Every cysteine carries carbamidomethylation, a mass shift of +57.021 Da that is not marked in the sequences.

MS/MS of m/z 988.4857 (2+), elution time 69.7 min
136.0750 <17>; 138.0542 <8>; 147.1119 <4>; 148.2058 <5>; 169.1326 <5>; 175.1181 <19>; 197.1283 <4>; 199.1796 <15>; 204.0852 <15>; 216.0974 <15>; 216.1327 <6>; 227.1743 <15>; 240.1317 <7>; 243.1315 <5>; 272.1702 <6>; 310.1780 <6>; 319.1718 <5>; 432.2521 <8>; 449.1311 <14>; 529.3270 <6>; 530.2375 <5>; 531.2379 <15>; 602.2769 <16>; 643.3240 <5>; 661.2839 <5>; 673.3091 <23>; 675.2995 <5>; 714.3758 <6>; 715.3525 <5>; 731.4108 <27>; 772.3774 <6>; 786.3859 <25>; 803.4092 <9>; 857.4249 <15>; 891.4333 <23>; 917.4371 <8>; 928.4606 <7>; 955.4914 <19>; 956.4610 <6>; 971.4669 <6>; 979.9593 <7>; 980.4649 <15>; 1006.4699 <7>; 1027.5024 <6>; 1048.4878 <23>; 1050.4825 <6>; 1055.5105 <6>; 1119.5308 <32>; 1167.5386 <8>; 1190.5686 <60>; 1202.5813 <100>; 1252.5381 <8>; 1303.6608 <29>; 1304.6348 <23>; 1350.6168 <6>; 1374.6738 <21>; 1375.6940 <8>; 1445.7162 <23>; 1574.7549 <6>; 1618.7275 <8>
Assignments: y1 at 175.1181 | y3 at 319.1718 | y4 at 432.2521 | y7 at 803.4092 | y8 at 917.4371 | y9 at 1048.4878 | y10 at 1119.5308 | y11 at 1190.5686 | y12 at 1303.6608 | y13 at 1374.6738 | y14 at 1445.7162 | y15 at 1574.7549 | b2 at 216.1327 | b5 at 531.2379 | b6 at 602.2769 | b7 at 673.3091 | b8 at 786.3859 | b9 at 857.4249 | b10 at 928.4606 | y12-H2O++ at 643.3240 | y14-H2O++ at 714.3758 | p-NH3++ at 979.9593 | p-NH3++ M+1 at 980.4649
Candidate peptides: {"KSDAEAAIAAMNGQWLGSR": 0.99}
Modified residues: none; Intensity explained: 46%; Bond coverage: 13 of 18; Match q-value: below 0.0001; Observed mass: 1974.957 Da; Residues whose order the peaks leave open: K1-S2, D3-A4, G13-W15, G17-S18

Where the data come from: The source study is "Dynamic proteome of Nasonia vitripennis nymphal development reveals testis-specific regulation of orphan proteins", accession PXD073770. Sample species: Nasonia vitripennis. Protein digestion was performed with trypsin. Analysis was carried out on Q Exactive HF.